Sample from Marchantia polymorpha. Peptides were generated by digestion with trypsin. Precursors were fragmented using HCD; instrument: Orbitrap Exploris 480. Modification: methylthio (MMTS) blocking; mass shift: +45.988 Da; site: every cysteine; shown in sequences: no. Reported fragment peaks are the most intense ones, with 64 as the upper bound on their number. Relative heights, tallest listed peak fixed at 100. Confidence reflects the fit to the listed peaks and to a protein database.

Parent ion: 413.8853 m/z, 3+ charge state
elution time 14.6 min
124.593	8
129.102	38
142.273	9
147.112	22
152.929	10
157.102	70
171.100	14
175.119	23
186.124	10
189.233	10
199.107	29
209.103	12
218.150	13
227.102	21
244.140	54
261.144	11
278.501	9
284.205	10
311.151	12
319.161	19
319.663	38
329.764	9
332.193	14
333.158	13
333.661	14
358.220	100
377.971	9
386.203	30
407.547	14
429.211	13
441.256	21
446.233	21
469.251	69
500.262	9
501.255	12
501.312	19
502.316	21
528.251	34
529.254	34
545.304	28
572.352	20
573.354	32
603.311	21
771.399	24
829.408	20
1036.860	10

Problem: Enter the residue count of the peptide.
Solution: Its length is 11 residues.

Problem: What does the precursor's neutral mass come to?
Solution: A neutral mass of 1238.634 Da follows from (m/z − 1.00728) × 3.

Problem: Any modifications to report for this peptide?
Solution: No, there is none to report.

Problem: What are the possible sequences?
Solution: RSPQPEVNNAK
Conf.: 0.99

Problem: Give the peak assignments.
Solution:
129.102  y(1)-18
147.112  y(1)
171.100  b(3)^2
218.150  y(2)
244.140  b(2)
332.193  y(3)
386.203  y(7)^2
429.211  y(4)-17
441.256  a(4)
446.233  y(4)
469.251  b(4)
545.304  y(5)
771.399  y(7)

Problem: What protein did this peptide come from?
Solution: DCD domain-containing protein (Mp_6g13020, A0AAF6BRI3), residues 6 to 16 (other genes whose proteins hold it: 1).

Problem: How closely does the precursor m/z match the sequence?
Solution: The m/z calculates to 413.8862, so the error is -2.2 ppm.

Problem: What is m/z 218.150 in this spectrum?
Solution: Peak m/z 218.150 -> y(2): the last 2 residues (AK), charge 1+.

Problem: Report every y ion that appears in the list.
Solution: y1, y2, y3, y4, y5 and y7.